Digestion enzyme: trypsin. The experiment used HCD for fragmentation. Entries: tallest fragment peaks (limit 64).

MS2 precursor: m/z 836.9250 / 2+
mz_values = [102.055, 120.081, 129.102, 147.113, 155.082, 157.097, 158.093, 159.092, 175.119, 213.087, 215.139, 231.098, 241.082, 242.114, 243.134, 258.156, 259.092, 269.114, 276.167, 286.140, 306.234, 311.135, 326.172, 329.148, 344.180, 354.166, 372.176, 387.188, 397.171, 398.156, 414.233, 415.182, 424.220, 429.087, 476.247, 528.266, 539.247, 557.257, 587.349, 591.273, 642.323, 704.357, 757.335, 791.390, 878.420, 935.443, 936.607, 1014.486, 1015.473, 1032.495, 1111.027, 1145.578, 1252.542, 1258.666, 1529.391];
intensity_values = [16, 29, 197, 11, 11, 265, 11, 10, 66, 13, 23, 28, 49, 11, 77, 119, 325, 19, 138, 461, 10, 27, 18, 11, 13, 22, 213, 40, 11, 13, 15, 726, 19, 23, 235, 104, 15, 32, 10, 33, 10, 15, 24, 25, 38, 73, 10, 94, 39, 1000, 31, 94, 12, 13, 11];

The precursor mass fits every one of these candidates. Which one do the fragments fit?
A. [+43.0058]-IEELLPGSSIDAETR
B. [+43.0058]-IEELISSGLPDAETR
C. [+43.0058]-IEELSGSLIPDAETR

A, which is [+43.0058]-IEELLPGSSIDAETR. Matched b and y fragment ions: 15 for A, 11 for B and 10 for C.

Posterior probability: 99%
Fragment matches:
| m/z | ion |
|---|---|
| 102.06 | immonium E |
| 129.10 | a1 |
| 155.08 | internal PG |
| 157.10 | b1 |
| 158.09 | y1-NH3 |
| 175.12 | y1 |
| 213.09 | internal ET-H2O |
| 215.14 | internal EL-CO |
| 231.10 | internal ET |
| 241.08 | internal EE-H2O |
| 242.11 | internal PGS |
| 243.13 | internal EL |
| 258.16 | y2-H2O |
| 259.09 | internal EE |
| 276.17 | y2 |
| 286.14 | b2 |
| 329.15 | internal PGSS |
| 354.17 | internal EEL-H2O |
| 372.18 | internal EEL |
| 387.19 | a3 |
| 397.17 | b3-H2O |
| 415.18 | b3 |
| 476.25 | y4 |
| 528.27 | b4 |
| 557.26 | internal PGSSID |
| 591.27 | y5 |
| 704.36 | y6 |
| 791.39 | y7 |
| 878.42 | y8 |
| 935.44 | y9 |
| 1014.49 | y10-H2O |
| 1015.47 | y10-NH3 |
| 1032.50 | y10 |
| 1145.58 | y11 |
| 1258.67 | y12 |